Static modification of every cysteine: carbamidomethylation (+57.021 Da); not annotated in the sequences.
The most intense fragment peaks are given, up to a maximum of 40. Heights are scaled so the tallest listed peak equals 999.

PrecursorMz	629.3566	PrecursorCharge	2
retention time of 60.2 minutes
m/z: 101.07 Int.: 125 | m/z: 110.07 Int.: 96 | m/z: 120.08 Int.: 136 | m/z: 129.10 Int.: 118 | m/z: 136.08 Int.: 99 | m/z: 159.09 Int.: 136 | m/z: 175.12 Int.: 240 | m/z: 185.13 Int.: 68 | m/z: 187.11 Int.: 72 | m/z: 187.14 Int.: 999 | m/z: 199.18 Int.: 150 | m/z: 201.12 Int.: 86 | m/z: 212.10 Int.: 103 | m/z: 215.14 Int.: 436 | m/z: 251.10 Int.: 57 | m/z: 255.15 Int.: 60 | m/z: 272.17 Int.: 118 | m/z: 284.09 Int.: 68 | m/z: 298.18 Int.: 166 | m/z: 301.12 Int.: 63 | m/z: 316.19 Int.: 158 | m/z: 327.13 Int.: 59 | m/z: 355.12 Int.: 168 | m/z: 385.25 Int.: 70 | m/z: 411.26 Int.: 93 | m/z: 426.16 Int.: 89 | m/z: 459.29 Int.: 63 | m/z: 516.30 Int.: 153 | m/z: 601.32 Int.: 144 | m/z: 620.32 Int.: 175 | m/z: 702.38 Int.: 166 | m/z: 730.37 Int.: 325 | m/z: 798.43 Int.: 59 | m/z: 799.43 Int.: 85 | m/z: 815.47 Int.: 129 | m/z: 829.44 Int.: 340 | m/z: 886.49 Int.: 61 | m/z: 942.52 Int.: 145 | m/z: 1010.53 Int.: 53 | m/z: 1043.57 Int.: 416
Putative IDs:
* TITLVESELPR (prob. 99%)
Molecular formula: C55H96N14O19
Calculated mass: 1256.6976 Da
Precursor error: +0.8 ppm
Explained intensity: 56%
Bond coverage: 7 of 10
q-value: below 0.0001
Protein: LAO/AO transport system ATPase (MXAN_2262, Q1DA40)
Neutral mass: 1256.699 Da
Fragment assignments: a2 at 187.14, b2 at 215.14, y9 at 1043.57, y7 at 829.44, y6 at 730.37, y1 at 175.12, b3-H2O at 298.18, b3 at 316.19, y8 at 942.52, y2 at 272.17, b4-H2O at 411.26, y3 at 385.25, y2-NH3 at 255.15

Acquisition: Organism of origin: Myxococcus xanthus DK 1622. The study asks how PilY1 and four minor pilins contribute to type IVa pilus extension in Myxococcus xanthus. Label-free proteomics was used on whole-cell extracts of cells grown on CTT agar and on pull-downs of tagged PilY1.3 or PilW3 against tagged GFP controls, to find interaction partners within the pilus machine. The protein sample was treated with trypsin for digestion. Acquisition was done on Q Exactive.